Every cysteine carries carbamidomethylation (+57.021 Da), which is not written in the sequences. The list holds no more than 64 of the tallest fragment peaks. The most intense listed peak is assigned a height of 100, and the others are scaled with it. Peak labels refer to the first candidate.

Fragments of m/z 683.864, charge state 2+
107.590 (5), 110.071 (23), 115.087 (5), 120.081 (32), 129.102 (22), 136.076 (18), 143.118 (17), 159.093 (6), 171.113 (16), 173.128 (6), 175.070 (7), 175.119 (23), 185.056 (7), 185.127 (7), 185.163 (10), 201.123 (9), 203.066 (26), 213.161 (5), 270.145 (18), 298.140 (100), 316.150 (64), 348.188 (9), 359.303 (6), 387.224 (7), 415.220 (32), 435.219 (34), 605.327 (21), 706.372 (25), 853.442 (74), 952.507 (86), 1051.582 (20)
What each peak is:
y4: 348.188
y5 +S: 435.219
y7 +GL: 605.327
y8 +T: 706.372
y9 +F: 853.442
y10 +V: 952.507
y11 +V: 1051.582
b2 +DS: 203.066
b3 +L: 316.150
b4 +V: 415.220
y1-H2O: 129.102
b2-H2O: 185.056
b3-H2O: 298.140
a2: 175.070
a4: 387.224
int GL-CO: 143.118
int GL: 171.113
int SL-CO: 173.128
int LV-CO: 185.163
int SL: 201.123
int LV: 213.161
imm(F): 120.081
Peptide candidates:
1. DSLVVFTGLSGSGK - 0.99
Mods: none
Theoretical neutral mass: 1365.7140 Da
Intensity explained: 85%
Backbone bonds with an ion: 8 of 13

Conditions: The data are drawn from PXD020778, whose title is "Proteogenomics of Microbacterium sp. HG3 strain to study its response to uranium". Taxonomy: Microbacterium sp. The sample: strain: HG3. Digest: trypsin. Mass spectrometer used: Q Exactive HF.